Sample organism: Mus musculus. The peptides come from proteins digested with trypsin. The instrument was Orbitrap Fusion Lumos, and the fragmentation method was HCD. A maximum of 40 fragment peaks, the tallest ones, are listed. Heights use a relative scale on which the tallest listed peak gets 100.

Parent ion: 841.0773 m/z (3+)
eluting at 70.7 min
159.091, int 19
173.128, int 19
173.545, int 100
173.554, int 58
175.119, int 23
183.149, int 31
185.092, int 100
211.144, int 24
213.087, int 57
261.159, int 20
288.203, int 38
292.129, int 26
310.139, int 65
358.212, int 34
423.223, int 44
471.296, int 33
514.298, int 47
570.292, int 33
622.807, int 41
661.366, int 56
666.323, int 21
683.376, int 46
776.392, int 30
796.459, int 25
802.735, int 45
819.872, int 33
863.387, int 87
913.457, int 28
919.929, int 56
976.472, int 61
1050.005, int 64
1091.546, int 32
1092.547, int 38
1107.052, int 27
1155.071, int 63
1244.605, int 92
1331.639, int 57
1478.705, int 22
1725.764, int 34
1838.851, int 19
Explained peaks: 175.119 y1; 288.203 y2; 514.298 y4; 661.366 y5; 776.392 y6; 913.457 y7; 1244.605 y10; 622.807 y10 2+; 1331.639 y11; 666.323 y11 2+; 1478.705 y12; 819.872 y13 2+; 1725.764 y14; 863.387 y14 2+; 1838.851 y15; 919.929 y15 2+; 976.472 y16 2+; 1050.005 y17 2+; 1155.071 y19 2+; 802.735 y20 3+; 213.087 b2; 310.139 b3; 423.223 b4; 570.292 b5; 683.376 b6; 796.459 b7; 292.129 b3-H2O; 185.092 a2; 183.149 int. PL-CO; 211.144 int. PL; 261.159 int. LF; 358.212 int. PLF; 471.296 int. PLFL
ID: DPPLFLISC[+57.0215]FSPSFHDFPELR
Confidence in the match: confident
Modified residues: carbamidomethylation on C9
Formula: C119H169N27O32S
Precursor mass error: -1.9 ppm
Matched intensity: 83%
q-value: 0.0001
From protein: Immunity-related GTPase family M protein 3 (Igtp, Q9DCE9)
Protein positions: 234-254
Taxon: Mus musculus
Neutral mass: 2520.210 Da
Order taken from the database: P12-F14, P18-E19